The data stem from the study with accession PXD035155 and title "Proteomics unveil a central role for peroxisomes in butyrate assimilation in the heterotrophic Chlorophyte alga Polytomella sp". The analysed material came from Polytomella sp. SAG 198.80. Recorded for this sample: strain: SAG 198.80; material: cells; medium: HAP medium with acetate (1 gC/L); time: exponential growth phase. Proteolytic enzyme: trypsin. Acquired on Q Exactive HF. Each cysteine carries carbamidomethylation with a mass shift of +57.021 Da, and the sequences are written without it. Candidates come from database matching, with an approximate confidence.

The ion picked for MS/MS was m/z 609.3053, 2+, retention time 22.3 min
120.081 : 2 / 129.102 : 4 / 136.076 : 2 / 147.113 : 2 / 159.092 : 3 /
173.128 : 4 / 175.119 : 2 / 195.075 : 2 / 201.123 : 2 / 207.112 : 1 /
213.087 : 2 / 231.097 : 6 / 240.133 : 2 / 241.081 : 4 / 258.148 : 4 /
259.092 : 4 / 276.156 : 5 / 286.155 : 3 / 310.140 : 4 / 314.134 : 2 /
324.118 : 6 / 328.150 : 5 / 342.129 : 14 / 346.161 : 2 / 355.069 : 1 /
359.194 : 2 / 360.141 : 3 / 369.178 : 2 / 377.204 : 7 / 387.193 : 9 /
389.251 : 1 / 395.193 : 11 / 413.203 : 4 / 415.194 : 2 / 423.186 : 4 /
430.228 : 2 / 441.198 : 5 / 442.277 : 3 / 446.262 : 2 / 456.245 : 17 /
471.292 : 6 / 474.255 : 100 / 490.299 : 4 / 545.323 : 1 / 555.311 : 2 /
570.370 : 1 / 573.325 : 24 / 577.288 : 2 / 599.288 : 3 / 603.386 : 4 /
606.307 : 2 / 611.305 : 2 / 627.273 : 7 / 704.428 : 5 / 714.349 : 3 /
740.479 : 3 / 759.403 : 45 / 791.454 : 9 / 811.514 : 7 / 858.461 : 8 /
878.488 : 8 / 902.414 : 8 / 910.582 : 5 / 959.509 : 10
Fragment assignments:
147.113: y1 +K
276.156: y2 +E
377.204: y3 +T
474.255: y4 +P
573.325: y5 +V
759.403: y6 +W
259.092: b2 +EE
360.141: b3 +T
129.102: y1-H2O
258.148: y2-H2O
359.194: y3-H2O
456.245: y4-H2O
555.311: y5-H2O
241.081: b2-H2O
342.129: b3-H2O
441.198: b4-H2O
627.273: b5-H2O
231.097: a2
173.128: int TV-CO
201.123: int TV
286.155: int VW
310.140: int PTE-H2O
328.150: int PTE
159.092: imm W
Peptide: EETVWVPTEK
Match probability: 0.99
Close rivals: none in contention
PTMs: none
Chemical formula: C55H84N12O19
Calculated mass: 1216.5976 Da
Intensity explained: 64%
Backbone bonds with an ion: 8 of 9
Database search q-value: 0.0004
Source protein: Alpha-1,4 glucan phosphorylase (PPAR00522_LOCUS10682, A0A7S0V133)
Neutral mass: 1216.596 Da
Order taken from the database: none